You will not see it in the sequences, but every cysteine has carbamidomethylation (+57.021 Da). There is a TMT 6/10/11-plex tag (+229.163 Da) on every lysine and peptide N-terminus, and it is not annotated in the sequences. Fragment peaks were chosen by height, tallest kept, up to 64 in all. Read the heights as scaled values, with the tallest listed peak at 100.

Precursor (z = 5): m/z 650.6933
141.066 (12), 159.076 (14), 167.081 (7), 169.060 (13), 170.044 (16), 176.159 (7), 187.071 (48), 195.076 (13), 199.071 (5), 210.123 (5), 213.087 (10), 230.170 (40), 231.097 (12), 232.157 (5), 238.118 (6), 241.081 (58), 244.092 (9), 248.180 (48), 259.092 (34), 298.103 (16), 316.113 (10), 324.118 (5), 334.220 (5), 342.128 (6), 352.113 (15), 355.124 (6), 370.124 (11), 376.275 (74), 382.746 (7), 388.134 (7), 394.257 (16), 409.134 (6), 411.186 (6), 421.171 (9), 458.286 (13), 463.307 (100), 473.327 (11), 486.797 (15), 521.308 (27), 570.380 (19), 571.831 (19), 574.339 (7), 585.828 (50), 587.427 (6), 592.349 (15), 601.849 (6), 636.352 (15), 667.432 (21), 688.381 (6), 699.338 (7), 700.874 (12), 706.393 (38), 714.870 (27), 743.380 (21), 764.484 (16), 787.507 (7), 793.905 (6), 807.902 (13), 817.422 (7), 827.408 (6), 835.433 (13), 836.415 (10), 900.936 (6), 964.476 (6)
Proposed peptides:
  KAEQGS(+79.97)EEEGEGEEEEEEGGESK (prob. 0.99)
PTMs: phosphorylation on S6; Elemental formula: C120[13C]12H209N29[15N]3O60P; Calculated mass: 3248.4338 Da; Precursor error: -1.1 ppm; Intensity explained: 70%; Bond coverage: 11 of 22; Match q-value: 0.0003; Measured neutral mass: 3248.430 Da; Residues the ladder does not order: A2-E3, S6-E8, E9-E16
Assigned peaks:
159.076: internal EG-CO
169.060: internal EG-H2O
187.071: internal EG
230.170: cleaved tag
231.097: internal EE-CO
232.157: y2²⁺
241.081: internal EE-H2O
244.092: internal GEG
259.092: internal EE
298.103: internal EEG-H2O
316.113: internal EEG
370.124: internal EEE-H2O
376.275: y1
388.134: internal EEE
394.257: b3²⁺
458.286: b4²⁺
463.307: y2
486.797: b5²⁺
521.308: b6-H3PO4²⁺
574.339: y3-H2O
585.828: b7-H3PO4²⁺
587.427: b1
592.349: y3
688.381: y5-H2O
699.338: b8²⁺
706.393: y5
714.870: b9-H3PO4²⁺
743.380: b10-H3PO4²⁺
787.507: b3
807.902: b11-H3PO4²⁺
817.422: y6-H2O
835.433: y6
836.415: b12-H3PO4²⁺
900.936: b13-H3PO4²⁺
964.476: y7

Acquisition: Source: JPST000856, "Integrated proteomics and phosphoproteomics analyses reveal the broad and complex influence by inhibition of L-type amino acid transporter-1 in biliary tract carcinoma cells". Organism(s): Homo sapiens. The sample: strain: KKU-100; material: biliary tract cancer cells; extract: IMAC phosphopeptide enrichment. Proteins were cut into peptides with trypsin. Acquisition instrument: Q Exactive.